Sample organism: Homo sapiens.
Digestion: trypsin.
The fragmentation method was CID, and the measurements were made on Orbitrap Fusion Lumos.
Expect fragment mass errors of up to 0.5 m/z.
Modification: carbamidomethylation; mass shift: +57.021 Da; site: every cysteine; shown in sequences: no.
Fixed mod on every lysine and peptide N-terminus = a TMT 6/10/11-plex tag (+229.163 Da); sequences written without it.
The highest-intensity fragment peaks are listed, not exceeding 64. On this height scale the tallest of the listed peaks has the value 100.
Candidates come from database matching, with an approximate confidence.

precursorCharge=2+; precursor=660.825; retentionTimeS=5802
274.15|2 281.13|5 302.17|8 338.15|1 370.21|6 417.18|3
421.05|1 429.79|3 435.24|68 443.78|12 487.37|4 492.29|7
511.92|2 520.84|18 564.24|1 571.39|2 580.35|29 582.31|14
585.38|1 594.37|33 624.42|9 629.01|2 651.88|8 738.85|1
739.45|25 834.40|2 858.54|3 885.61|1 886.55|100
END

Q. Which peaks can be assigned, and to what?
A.
y(2): 281.13
y(3): 338.15
y(4): 435.24
y(5): 582.31
b(3): 487.37
b(4): 624.42
b(5): 739.45
b(5)++: 370.21
b(6): 886.55
b(6)++: 443.78
b(7)++: 492.29
b(8)++: 520.84
b(9)++: 594.37
y(4)-H2O: 417.18
a(6): 858.54
precursor-H2O++: 651.88

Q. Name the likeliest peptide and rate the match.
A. GSIHDFPGFD (prob. 99%)

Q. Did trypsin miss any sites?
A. The peptide contains none.

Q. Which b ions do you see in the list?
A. b3, b4, b5, b6, b7, b8 and b9.

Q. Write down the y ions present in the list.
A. y2, y3, y4 and y5.

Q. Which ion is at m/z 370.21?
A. The peak at m/z 370.21 is b(5)++: the first 5 residues (GSIHD), charge 2+.